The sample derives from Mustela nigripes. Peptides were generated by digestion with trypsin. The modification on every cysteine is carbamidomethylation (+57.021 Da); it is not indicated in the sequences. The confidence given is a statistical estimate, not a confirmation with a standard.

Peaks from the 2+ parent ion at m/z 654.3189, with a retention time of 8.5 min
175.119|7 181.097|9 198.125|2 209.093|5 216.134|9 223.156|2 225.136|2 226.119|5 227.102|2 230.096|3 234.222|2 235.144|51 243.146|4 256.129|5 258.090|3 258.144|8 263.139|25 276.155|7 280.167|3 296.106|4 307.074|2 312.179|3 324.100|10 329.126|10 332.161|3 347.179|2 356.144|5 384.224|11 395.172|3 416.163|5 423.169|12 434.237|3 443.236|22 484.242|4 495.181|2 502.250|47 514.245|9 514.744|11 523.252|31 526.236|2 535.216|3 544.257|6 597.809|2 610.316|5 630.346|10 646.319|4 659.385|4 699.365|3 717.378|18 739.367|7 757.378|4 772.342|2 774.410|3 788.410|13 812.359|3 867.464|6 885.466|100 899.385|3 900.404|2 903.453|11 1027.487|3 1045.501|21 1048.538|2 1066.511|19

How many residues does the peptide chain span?
The peptide is 11 residues long.

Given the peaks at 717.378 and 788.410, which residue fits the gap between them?
It works out to 71.032, which fits alanine (A) (residue mass 71.037).

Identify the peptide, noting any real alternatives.
VYCPASKPEEK (almost certain)

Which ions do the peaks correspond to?
y2 (276.16) | y4 (502.25) | y5 (630.35) | y6 (717.38) | y7 (788.41) | y8 (885.47) | y8²⁺ (443.24) | y9 (1045.50) | y9²⁺ (523.25) | b2 (263.14) | b3 (423.17) | y2-H2O (258.14) | y4-H2O (484.24) | y6-H2O (699.37) | y9-H2O (1027.49) | y9-H2O²⁺ (514.25) | y9-NH3²⁺ (514.74) | a2 (235.14) | a3 (395.17) | int(SK-H2O) (198.13) | int(PE-H2O) (209.09) | int(SK) (216.13) | int(PE) (227.10) | int(CP-CO) (230.10) | int(PAS) (256.13) | int(CP) (258.09) | int(YC-CO) (296.11) | int(YC) (324.10) | int(CPA) (329.13) | int(PEE) (356.14) | int(PASK) (384.22) | int(PASKPE) (610.32)
Looks chimeric with: NKYEDEINKR, 2+, precursor 654.83. Ions: y1 (175.12) | b2 (243.15) | y5 (659.39) | y6 (774.41) | y7 (903.45) | y8 (1066.51)